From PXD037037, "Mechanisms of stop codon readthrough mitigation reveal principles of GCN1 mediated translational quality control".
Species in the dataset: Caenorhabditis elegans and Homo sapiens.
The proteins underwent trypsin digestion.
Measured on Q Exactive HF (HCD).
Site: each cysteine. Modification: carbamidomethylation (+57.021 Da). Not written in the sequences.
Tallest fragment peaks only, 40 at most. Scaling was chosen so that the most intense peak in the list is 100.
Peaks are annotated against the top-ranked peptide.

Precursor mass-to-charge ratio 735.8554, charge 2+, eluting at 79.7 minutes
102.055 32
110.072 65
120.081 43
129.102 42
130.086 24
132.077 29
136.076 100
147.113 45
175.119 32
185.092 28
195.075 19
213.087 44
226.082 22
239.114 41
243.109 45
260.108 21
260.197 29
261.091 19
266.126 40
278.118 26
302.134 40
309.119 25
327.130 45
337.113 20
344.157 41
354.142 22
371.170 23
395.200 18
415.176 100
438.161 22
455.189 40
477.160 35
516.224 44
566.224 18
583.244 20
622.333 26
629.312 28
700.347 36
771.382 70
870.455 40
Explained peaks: y2+ +QM at 278.118, y3+ +H at 415.176, y4+ +T at 516.224, y5+ +L at 629.312, y6+ +A at 700.347, y7+ +A at 771.382, y8+ +V at 870.455, y2-H2O+ at 260.108, y2-NH3+ at 261.091, b2-H2O+ at 213.087, b3-H2O+ at 327.130, b4-H2O+ at 455.189, b5-H2O+ at 583.244, a1+ at 102.055, internal TH at 239.114, internal NQ at 243.109, internal HQ at 266.126, internal TNQ at 344.157, internal NQQ at 371.170, Imm-H at 110.072
Best hit: ETNQQVAALTHQM (high)
PTMs: none; Formula: C60H99N19O22S; Monoisotopic mass: 1469.6933 Da; Share of listed intensity explained: 56%; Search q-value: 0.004; Neutral mass: 1469.696 Da; Specificity: one end was not made by the enzyme; Order not shown by the fragments: E1-Q5, Q12-M13